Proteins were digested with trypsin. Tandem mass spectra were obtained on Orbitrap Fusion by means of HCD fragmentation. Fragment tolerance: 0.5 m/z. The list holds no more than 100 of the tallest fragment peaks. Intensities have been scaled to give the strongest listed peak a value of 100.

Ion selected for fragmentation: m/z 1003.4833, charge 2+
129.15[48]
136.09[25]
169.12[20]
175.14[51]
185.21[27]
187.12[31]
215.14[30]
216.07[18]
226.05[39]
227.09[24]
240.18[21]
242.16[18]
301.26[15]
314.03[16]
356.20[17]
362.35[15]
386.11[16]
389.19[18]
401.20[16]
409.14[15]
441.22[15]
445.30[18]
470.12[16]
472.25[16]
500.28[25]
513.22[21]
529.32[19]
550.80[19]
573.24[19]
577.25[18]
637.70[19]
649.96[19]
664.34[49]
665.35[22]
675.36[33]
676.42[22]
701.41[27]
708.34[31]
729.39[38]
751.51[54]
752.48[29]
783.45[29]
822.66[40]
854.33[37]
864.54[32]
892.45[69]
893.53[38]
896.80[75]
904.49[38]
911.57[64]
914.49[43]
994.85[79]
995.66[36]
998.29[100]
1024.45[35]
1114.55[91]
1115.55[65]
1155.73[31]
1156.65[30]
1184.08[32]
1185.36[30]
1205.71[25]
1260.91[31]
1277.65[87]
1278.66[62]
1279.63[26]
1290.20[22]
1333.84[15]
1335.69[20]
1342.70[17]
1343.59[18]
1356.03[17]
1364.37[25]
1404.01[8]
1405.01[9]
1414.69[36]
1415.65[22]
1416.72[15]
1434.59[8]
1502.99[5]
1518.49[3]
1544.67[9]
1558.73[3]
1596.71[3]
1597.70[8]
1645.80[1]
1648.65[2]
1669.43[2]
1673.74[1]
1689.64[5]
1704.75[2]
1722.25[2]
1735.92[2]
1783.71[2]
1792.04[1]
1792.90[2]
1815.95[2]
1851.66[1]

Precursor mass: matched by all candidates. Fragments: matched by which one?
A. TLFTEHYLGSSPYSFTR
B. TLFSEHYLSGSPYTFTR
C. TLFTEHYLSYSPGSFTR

Answer: C (TLFTEHYLSYSPGSFTR).

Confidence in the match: confident
Assignments: 136.09 = Y immonium, 175.14 = y1, 187.12 = a2, 215.14 = b2, 362.35 = b3, 445.30 = b4-H2O, 664.34 = y6, 665.35 = y6 M+1, 701.41 = a6, 708.34 = y12(2+), 729.39 = b6, 751.51 = y7, 752.48 = y7 M+1, 892.45 = b7, 893.53 = b7 M+1, 896.80 = y15(2+), 914.49 = y8, 994.85 = p-H2O(2+), 1114.55 = y10, 1115.55 = y10 M+1, 1277.65 = y11, 1278.66 = y11 M+1, 1342.70 = b11, 1414.69 = y12, 1415.65 = y12 M+1